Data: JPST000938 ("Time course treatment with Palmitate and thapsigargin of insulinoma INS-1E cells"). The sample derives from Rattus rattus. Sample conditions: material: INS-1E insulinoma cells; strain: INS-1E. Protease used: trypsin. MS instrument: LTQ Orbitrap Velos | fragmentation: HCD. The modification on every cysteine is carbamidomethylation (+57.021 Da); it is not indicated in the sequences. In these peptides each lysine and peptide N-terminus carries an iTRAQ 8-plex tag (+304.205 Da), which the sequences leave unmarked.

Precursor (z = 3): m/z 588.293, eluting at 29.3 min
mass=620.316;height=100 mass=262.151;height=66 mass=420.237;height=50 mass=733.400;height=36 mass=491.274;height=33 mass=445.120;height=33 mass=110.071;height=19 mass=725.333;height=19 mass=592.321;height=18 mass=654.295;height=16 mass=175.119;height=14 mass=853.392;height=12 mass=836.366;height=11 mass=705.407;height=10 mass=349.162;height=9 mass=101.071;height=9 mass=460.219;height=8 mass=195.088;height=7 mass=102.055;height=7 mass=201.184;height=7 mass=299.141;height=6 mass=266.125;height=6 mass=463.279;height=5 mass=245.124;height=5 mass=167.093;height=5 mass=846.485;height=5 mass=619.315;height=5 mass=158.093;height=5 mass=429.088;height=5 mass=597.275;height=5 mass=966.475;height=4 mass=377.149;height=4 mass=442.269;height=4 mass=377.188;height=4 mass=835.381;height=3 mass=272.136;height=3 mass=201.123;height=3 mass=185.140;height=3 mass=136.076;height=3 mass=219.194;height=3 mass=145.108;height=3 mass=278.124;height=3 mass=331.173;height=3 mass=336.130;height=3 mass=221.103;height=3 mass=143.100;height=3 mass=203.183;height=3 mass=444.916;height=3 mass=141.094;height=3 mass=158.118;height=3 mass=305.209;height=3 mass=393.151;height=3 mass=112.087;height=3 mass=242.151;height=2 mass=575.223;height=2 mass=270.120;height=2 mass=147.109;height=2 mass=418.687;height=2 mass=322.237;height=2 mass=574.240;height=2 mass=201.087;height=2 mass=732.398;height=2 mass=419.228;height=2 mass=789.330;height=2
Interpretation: DAELIQAGHM[Oxidation]DSR (confidence 0.99)
Bond coverage: 8 of 12 | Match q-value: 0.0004 | Observed mass: 1761.857 Da
Fragment ions: {"b3": 620.316, "y2": 262.151, "b1": 420.237, "b4": 733.400, "b2": 491.274, "imm(H)": 110.071, "y7-CH4SO": 725.333, "a3": 592.321, "y6-CH4SO": 654.295, "y1": 175.119, "y8-CH4SO": 853.392, "a4": 705.407, "imm(Q)": 101.071, "y4-CH4SO": 460.219, "internal GH": 195.088, "imm(E)": 102.055, "internal AGH": 266.125, "a2": 463.279, "y2-NH3": 245.124, "internal GH-CO": 167.093, "b5": 846.485, "y1-NH3": 158.093, "y5-CH4SO": 597.275, "y9-CH4SO": 966.475, "cleaved tag": 305.209, "imm(R-NH3)": 112.087, "internal IQ": 242.151, "internal AE": 201.087, "y7": 789.330}